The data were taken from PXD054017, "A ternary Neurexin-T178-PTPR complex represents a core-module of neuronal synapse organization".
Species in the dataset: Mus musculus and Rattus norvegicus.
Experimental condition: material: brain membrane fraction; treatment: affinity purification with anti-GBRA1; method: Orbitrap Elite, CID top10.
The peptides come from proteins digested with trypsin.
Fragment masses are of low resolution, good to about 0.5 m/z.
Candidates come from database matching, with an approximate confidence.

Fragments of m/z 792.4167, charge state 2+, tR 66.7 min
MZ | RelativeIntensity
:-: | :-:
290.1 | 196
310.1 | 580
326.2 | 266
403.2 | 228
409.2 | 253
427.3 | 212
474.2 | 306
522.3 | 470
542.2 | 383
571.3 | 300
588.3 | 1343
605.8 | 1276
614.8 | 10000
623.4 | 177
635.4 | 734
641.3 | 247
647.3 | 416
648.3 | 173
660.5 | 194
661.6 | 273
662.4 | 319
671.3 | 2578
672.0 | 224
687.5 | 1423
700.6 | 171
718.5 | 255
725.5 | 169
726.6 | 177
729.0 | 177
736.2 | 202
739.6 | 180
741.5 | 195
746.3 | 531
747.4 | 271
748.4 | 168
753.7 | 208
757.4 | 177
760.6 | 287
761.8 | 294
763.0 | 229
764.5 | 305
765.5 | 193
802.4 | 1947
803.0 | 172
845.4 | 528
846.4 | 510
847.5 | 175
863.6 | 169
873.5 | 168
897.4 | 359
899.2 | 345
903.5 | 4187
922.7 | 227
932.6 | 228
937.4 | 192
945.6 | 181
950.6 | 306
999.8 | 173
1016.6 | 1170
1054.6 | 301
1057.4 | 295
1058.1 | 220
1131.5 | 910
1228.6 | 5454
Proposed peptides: {"[+27.9949]-ITIPDLTDVNAIDR": "about even", "IT[+27.9949]IPDLTDVNAIDR": "less likely"}
Too few site-determining ions to place the modification firmly.
Observed mass: 1582.819 Da
Peak labels (first sequence): 290.1 y2 | 403.2 y3 | 474.2 y4 | 571.3 y5-NH3 | 588.3 y5 | 605.8 y11-H2O²⁺ | 614.8 y11²⁺ | 671.3 y12²⁺ | 687.5 y6 | 764.5 b7-H2O | 765.5 b7-H2O+i | 802.4 y7 | 897.4 b8 | 903.5 y8 | 1016.6 y9 | 1131.5 y10 | 1228.6 y11